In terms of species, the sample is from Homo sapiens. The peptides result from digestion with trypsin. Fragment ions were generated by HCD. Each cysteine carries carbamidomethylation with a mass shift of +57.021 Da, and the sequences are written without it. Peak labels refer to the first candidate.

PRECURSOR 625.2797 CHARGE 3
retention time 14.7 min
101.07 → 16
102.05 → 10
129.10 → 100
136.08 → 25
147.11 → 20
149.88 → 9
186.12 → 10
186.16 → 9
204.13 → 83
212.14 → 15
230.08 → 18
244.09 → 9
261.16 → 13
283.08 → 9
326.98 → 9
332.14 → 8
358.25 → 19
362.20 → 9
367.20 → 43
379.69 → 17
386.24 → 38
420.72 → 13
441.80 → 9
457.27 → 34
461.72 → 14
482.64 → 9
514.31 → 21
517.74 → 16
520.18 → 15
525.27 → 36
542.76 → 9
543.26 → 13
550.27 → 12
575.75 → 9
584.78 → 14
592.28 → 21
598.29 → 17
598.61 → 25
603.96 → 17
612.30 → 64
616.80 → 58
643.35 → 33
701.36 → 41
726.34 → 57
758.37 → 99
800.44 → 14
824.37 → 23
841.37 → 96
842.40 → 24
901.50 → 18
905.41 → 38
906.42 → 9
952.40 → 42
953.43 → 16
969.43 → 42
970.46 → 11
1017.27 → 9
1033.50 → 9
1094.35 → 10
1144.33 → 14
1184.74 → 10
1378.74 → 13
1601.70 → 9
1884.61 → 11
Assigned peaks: y1 +K = 147.11 | y2 +G = 204.13 | y3 +Y = 367.20 | y5 +GT = 525.27 | y6 +S = 612.30 | y7 +N = 726.34 | y8 +D = 841.37 | y9 +Q = 969.43 | b4 = 386.24 | b5 +A = 457.27 | b8 +GED = 758.37 | b9 +M[Oxidation] = 905.41 | y1-H2O = 129.10 | y2-H2O = 186.12 | y9-NH3 = 952.40 | b2-H2O = 212.14 | a4 = 358.25 | int(DN) = 230.08 | int(QD) = 244.09 | immonium Q = 101.07 | immonium E = 102.05 | immonium Y = 136.08
Proposed peptide: KTGVAGEDM[Oxidation]QDNSGTYGK - 0.99
Monoisotopic mass: 1872.8160 Da
Matched intensity: 59%
Bonds covered: 11 of 17
From protein: Protein kinase C delta type (PRKCD, Q05655)
Residues: 319-336
Precursor neutral mass: 1872.817 Da
Stretches of unproven order: K1-V4, G6-D8, G14-T15